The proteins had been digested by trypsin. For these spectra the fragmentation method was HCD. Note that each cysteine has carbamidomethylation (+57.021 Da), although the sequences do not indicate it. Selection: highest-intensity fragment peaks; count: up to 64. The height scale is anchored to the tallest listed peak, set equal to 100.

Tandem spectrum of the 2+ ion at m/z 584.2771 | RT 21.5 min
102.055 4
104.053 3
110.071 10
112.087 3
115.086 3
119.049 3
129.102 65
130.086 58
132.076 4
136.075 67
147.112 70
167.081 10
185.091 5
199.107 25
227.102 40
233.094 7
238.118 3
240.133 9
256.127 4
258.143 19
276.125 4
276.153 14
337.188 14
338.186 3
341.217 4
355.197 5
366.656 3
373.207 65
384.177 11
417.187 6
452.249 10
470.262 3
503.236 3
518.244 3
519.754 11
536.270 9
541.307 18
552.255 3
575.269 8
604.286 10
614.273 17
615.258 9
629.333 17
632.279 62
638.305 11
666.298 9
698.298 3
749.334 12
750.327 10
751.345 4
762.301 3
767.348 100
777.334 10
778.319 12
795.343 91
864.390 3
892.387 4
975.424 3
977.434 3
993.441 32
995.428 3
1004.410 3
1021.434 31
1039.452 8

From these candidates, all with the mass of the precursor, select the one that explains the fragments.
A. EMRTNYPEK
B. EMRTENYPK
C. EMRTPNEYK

A = EMRTNYPEK.

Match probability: 99%
Peak labels:
m/z 102.055: a1
m/z 104.053: Imm-M
m/z 112.087: Imm-R-NH3
m/z 129.102: y1-H2O
m/z 130.086: y1-NH3
m/z 136.075: Imm-Y
m/z 147.112: y1
m/z 199.107: int PE-CO
m/z 227.102: int PE
m/z 233.094: a2
m/z 258.143: y2-H2O
m/z 276.153: y2
m/z 355.197: y3-H2O
m/z 373.207: y3
m/z 417.187: b3
m/z 503.236: int MRTN
m/z 518.244: b4
m/z 519.754: y8^2
m/z 536.270: y4
m/z 575.269: prec-H2O^2
m/z 604.286: a5
m/z 614.273: b5-H2O
m/z 615.258: b5-NH3
m/z 632.279: b5
m/z 767.348: a6
m/z 777.334: b6-H2O
m/z 778.319: b6-NH3
m/z 795.343: b6
m/z 892.387: b7
m/z 993.441: a8
m/z 1004.410: b8-NH3
m/z 1021.434: b8